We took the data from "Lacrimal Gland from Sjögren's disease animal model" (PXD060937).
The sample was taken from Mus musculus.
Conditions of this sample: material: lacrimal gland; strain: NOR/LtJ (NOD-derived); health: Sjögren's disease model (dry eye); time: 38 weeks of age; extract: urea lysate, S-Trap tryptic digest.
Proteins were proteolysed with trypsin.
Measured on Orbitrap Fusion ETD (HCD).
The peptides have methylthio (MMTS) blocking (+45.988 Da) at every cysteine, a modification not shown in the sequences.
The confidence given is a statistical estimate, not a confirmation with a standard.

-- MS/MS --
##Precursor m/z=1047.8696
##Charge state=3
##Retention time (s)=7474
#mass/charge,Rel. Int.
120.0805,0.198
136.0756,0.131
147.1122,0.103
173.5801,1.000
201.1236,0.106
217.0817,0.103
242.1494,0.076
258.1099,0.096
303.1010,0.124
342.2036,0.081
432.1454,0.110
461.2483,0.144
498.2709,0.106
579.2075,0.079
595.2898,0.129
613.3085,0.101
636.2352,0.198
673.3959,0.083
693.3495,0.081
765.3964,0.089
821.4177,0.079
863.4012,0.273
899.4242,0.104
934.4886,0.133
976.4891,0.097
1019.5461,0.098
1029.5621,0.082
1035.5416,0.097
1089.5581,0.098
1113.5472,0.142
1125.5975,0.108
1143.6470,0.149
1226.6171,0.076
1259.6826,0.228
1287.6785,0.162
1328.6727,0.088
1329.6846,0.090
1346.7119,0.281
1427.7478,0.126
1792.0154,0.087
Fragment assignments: {"147.1122": "y1", "863.4012": "y7", "976.4891": "y8", "1113.5472": "y9", "1226.6171": "y10", "1089.5581": "y19(2+)", "636.2352": "y5-17", "258.1099": "int. AAD", "120.0805": "immonium F"}
Possible sequences:
#1 GISEFIVM[Oxidation]AADAEPLEIILHLPLLCEDK, probability 60%